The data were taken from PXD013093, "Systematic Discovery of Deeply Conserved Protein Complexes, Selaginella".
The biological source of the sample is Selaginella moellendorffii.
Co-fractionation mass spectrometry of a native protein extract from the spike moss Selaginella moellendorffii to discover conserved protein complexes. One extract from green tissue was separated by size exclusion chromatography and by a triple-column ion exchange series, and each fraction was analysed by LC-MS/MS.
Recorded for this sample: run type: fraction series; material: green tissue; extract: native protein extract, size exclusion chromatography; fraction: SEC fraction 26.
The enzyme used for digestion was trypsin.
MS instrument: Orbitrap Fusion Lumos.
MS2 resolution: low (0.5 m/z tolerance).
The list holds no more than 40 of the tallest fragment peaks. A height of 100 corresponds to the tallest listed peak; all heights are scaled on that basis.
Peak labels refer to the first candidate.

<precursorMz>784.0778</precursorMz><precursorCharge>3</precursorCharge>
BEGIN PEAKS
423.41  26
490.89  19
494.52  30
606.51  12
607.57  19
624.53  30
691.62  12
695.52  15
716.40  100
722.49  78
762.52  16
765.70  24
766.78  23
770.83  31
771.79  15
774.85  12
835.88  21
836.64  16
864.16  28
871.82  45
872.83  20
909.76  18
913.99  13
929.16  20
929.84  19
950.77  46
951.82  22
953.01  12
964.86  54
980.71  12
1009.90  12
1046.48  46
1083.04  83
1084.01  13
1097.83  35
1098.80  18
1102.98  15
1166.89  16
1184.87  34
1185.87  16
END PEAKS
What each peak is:
1083.04,y_20++
964.86,b_19++
950.77,y_8
1046.48,b_20++
1097.83,y_9
1184.87,y_10
770.83,y_14++
494.52,y_4
624.53,b_6
423.41,y_3
951.82,y_8 isotope
929.16,b_18++
607.57,y_5
909.76,b_9
1098.80,y_9 isotope
1166.89,b_12 or y_10-H2O
1185.87,y_10 isotope
695.52,b_7
1102.98,b_21++
606.51,b_6-H2O
Shortlist: {"SVPQLVADVDAASFDDLIAYLK": 0.99}
Mods: none
Matched intensity: 54%
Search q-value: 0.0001
Order taken from the database: S1-V2, P3-V6, D10-A12, D15-L17